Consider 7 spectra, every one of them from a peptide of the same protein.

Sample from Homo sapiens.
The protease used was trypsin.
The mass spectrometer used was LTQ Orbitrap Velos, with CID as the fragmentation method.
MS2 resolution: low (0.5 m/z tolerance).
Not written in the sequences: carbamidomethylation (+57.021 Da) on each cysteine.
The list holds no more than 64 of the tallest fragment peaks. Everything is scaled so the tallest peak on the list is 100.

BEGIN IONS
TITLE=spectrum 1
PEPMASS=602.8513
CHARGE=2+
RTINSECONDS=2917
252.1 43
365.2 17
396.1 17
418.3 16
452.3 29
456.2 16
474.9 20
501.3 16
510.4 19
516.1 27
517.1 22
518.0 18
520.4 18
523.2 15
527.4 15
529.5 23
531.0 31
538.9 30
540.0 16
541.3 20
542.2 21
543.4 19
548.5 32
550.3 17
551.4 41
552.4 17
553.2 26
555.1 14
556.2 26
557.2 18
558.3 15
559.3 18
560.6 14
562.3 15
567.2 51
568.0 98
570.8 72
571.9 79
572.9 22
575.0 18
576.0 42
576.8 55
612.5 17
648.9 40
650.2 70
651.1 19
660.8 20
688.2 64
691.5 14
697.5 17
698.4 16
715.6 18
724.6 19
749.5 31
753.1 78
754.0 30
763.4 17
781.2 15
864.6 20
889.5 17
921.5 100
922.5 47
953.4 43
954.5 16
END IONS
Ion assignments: y(2) +PK(+8.01) at 252.1; y(3) +L at 365.2; y(4) +S at 452.3; y(5) +V at 551.4; y(6) +V at 650.2; y(7) +V at 749.5; y(8) +D at 864.6; y(9) +G at 921.5; y(10)^2 +K(+8.01) at 529.5; b(4) at 456.2; b(5) +V at 555.1; b(9) at 953.4; y(5) 13C at 552.4; y(6) 13C at 651.1; y(9) 13C at 922.5; b(9) 13C at 954.5
Proposed peptides:
* M(+15.99)K(+8.01)GDVVVSLPK(+8.01) (prob. 99%)

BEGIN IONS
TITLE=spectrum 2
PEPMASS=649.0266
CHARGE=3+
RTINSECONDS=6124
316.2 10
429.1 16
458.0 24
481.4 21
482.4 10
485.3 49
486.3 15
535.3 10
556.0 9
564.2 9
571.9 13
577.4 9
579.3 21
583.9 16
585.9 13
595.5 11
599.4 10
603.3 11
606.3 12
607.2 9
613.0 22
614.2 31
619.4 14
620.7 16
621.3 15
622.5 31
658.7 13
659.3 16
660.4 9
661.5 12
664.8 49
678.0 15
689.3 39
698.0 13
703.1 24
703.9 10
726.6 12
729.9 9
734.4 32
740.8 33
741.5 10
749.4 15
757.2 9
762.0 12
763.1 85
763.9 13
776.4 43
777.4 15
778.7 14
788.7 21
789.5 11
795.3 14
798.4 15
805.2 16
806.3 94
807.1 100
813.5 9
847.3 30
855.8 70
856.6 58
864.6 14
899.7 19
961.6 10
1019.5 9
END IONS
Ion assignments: y(5) at 579.3; y(7) +VA at 749.4; y(8) +D at 864.6; y(9) +P at 961.6; y(9)^2 at 481.4; y(13)^2 at 678.0; y(14)^2 +L at 734.4; y(15)^2 +G at 763.1; y(16)^2 +S at 806.3; y(17)^2 +V at 855.8; y(18)^2 +S at 899.7; b(8) at 798.4; b(3)-H2O at 316.2
Proposed peptides:
* FSVSGLK(+8.01)AEGPDVAVDLPK(+8.01) (prob. 99%)

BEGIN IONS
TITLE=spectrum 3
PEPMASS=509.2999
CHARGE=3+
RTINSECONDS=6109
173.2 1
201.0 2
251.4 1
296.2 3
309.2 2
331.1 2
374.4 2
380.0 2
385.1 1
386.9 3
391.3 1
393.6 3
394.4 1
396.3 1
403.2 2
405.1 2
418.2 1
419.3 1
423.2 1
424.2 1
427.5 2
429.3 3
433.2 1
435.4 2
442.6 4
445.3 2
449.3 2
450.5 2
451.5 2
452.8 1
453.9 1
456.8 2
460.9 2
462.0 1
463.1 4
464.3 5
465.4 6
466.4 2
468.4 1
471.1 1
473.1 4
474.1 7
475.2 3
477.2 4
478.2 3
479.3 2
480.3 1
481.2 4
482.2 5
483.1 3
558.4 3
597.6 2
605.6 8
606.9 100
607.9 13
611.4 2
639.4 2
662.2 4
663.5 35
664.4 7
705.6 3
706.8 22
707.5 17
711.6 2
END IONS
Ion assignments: y(3) +GPK(+8.01) at 309.2; y(11)^2 at 606.9; y(12)^2 +I at 663.5; y(13)^2 +S at 706.8; b(3)-H2O at 296.2
Proposed peptides:
* ISIPDVDLDLK(+8.01)GPK(+8.01) (prob. 99%)

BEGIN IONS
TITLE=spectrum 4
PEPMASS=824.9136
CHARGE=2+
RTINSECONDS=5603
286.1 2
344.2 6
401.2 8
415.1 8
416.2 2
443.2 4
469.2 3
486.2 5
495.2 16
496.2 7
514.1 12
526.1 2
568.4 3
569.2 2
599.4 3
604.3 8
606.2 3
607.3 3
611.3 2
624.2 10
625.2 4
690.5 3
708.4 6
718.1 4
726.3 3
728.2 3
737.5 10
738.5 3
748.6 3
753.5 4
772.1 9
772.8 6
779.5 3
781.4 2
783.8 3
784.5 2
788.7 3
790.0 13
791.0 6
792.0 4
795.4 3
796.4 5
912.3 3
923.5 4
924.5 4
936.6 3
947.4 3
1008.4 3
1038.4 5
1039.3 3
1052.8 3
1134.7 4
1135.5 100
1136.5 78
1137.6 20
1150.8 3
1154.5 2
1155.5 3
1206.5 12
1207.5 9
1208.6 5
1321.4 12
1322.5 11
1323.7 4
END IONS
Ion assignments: y(5) at 495.2; y(6) +E at 624.2; y(7) +I at 737.5; y(9) +VS at 923.5; y(10) +D at 1038.4; y(11) +P at 1135.5; y(12) +A at 1206.5; y(13) +D at 1321.4; b(4) at 443.2; b(5) +A at 514.1; b(6) +P at 611.3; b(7) +D at 726.3; b(9) +VS at 912.3; b(11) +IE at 1154.5; y(6)-H2O at 606.2; y(6)-NH3 at 607.3; a(4) at 415.1; a(5) at 486.2; y(6) 13C at 625.2; y(7) 13C at 738.5; y(10) 13C at 1039.3; y(11) 13C at 1136.5; y(12) 13C at 1207.5; y(13) 13C at 1322.5
Proposed peptides:
* VDIDAPDVSIEGPDAK(+8.01) (prob. 98%)

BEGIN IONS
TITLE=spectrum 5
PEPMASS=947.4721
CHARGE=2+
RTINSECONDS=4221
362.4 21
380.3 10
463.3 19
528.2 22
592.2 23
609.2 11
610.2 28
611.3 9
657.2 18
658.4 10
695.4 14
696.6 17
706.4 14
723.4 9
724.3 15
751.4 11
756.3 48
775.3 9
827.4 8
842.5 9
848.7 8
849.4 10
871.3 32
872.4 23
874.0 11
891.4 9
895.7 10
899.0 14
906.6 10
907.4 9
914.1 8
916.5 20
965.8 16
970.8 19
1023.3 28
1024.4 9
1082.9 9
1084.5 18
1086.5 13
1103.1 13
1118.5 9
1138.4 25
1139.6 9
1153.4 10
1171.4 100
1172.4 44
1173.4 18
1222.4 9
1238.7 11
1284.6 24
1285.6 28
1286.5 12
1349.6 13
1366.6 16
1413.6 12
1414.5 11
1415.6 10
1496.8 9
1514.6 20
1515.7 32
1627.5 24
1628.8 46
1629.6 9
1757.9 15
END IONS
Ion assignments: y(5) at 528.2; y(6) +E at 657.2; y(7) +V at 756.3; y(8) +D at 871.3; y(10) +NV at 1084.5; y(11) +S at 1171.4; y(12) +I at 1284.6; y(13) +E at 1413.6; y(14) +T at 1514.6; y(15) +L at 1627.5; b(3) +HEL at 380.3; b(5) +TE at 610.2; b(6) +I at 723.4; b(9) +SNV at 1023.3; b(10) +D at 1138.4; b(12) +VE at 1366.6; y(11)-H2O at 1153.4; b(4)-H2O at 463.3; b(5)-H2O at 592.2; b(12)-NH3 at 1349.6; a(6) at 695.4; b(5) 13C at 611.3; y(6) 13C at 658.4; b(9) 13C at 1024.4; b(10) 13C at 1139.6; y(11) 13C at 1172.4; y(13) 13C at 1414.5
Proposed peptides:
* HELTEISNVDVETQSGK(+8.01) (prob. 99%)

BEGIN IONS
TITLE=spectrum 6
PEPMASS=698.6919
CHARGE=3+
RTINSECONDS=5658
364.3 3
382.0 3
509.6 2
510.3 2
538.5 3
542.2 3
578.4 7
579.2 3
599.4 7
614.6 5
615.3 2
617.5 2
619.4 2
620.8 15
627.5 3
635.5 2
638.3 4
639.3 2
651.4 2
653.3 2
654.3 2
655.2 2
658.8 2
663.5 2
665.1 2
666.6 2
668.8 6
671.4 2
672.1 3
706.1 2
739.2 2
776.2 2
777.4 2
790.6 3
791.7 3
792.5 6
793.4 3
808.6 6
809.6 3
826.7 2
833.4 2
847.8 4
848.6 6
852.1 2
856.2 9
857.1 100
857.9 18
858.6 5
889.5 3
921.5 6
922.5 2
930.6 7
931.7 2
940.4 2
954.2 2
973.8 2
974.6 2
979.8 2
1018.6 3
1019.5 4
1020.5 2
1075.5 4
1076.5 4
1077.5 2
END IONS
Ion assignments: y(5) at 578.4; y(7) +VD at 792.5; y(8) +E at 921.5; y(9) +P at 1018.6; y(10) +G at 1075.5; y(16)^2 at 857.1; y(17)^2 +M(+15.99) at 930.6; y(17)^3 at 620.8; b(9) at 1019.5; y(5) 13C at 579.2; y(7) 13C at 793.4; y(8) 13C at 922.5; b(9) 13C at 1020.5
Proposed peptides:
* FSM(+15.99)PGFK(+8.01)AEGPEVDVNLPK(+8.01) (prob. 99%)

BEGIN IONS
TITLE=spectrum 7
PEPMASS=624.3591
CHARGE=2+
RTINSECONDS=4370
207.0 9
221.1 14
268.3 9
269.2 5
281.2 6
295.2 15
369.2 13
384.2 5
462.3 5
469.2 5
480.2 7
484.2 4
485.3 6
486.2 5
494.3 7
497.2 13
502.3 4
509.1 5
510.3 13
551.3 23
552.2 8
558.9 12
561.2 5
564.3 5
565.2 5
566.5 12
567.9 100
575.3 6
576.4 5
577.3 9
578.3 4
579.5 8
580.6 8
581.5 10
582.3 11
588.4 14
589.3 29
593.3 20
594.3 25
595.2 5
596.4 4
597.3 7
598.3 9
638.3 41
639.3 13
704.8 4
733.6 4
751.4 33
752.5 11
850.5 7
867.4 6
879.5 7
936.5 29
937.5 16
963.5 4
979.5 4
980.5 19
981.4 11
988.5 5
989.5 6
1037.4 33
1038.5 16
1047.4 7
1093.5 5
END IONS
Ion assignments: y(2) +IK(+8.01) at 268.3; y(4) +PE at 494.3; y(5) +G at 551.3; y(6) +S at 638.3; y(7) +I at 751.4; y(8) +Q at 879.5; y(9) +G at 936.5; y(10) +T at 1037.4; y(11)^2 +P at 567.9; b(4) at 369.2; b(5) +Q at 497.2; b(10) at 980.5; b(11) +I at 1093.5; y(10)-H2O^2 at 510.3; y(11)-H2O^2 at 558.9; b(3)-NH3 at 295.2; b(5)-NH3 at 480.2; b(6)-NH3 at 593.3; b(10)-NH3 at 963.5; a(5) at 469.2; a(6) at 582.3; y(5) 13C at 552.2; y(6) 13C at 639.3; y(7) 13C at 752.5; y(9) 13C at 937.5; b(10) 13C at 981.4; y(10) 13C at 1038.5
Proposed peptides:
* LPTGQISGPEIK(+8.01) (prob. 99%)

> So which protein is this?
Neuroblast differentiation-associated protein AHNAK (AHNAK, Q09666).